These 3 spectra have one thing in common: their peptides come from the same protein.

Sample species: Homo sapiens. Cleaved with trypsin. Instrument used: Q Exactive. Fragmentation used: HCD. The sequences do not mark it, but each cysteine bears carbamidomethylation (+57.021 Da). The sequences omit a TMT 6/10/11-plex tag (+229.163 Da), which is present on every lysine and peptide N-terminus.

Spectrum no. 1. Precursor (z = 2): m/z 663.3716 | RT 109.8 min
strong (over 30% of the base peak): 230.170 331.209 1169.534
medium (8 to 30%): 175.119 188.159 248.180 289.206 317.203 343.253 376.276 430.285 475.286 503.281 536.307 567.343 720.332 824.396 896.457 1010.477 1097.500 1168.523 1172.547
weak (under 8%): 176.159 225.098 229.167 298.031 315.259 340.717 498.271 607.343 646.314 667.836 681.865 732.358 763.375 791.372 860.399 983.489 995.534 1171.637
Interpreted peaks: 175.119: y1, 230.170: tag ion, 315.259: a1, 331.209: y3, 343.253: b1, 430.285: b2, 498.271: b7++, 567.343: b3, 646.314: y6, 896.457: y8, 983.489: y9, 995.534: b7
Candidates, best first: {"LSHIAEDVGR": "99%"}
Likely interfering peptide: SWCGACK [z=2] - 376.276: y1, 503.281: b2, 536.307: y2, 607.343: y3, 720.332: b4, 791.372: b5, 824.396: y5, 1010.477: y6

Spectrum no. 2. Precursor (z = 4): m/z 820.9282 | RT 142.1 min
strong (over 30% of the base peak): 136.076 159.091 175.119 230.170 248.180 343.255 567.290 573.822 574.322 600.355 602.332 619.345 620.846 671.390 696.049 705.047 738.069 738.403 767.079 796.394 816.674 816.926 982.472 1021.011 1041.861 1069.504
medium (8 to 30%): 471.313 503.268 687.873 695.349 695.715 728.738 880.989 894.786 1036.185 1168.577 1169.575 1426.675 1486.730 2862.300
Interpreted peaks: 136.076: Imm-Y, 159.091: Imm-W, 175.119: y1, 230.170: tag ion, 343.255: b1, 471.313: b2, 567.290: y4, 600.355: b3, 602.332: internal DKE, 619.345: b12+++, 620.846: b9++, 671.390: b4, 695.349: y5, 705.047: b14+++, 738.069: b15+++, 738.403: b15+++ iso1, 767.079: b16+++, 796.394: y6, 816.674: precursor-NH3++++, 816.926: precursor-NH3++++ iso1, 982.472: y7, 1021.011: y14++, 1069.504: y8, 1168.577: y9, 1169.575: y9 iso1
Candidates, best first: {"LQEALQRGDKEEQEVSWTQYTQR": "99%"}

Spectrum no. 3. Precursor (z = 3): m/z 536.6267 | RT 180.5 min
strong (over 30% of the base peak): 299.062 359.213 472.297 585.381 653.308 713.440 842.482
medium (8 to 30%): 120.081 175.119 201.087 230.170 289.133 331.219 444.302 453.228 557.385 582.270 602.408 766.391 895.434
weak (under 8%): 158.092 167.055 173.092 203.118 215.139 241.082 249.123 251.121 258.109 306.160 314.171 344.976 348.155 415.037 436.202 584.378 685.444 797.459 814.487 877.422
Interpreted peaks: 120.081: Imm-F, 158.092: y1-NH3, 173.092: internal AE-CO, 175.119: y1, 201.087: internal AE, 230.170: tag ion, 258.109: internal QE, 289.133: y2-NH3, 306.160: y2, 314.171: internal ELA, 331.219: a1, 348.155: internal AEF, 359.213: b1, 436.202: y3-NH3, 444.302: a2, 453.228: y3, 472.297: b2, 557.385: a3, 582.270: y4, 585.381: b3, 653.308: y5, 685.444: a4, 713.440: b4, 766.391: y6, 814.487: a5, 842.482: b5, 877.422: y7-H2O, 895.434: y7
Candidates, best first: {"ELLQELAEFMR": "99%"}

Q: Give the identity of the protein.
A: Rho GTPase-activating protein 4 (ARHGAP4, P98171).

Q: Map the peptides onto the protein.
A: ELLQELAEFMR (44-54), LSHIAEDVGR (132-141), LQEALQRGDKEEQEVSWTQYTQR (464-486).

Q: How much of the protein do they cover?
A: Residues covered: 44; residues in the protein: 946; coverage: 5%.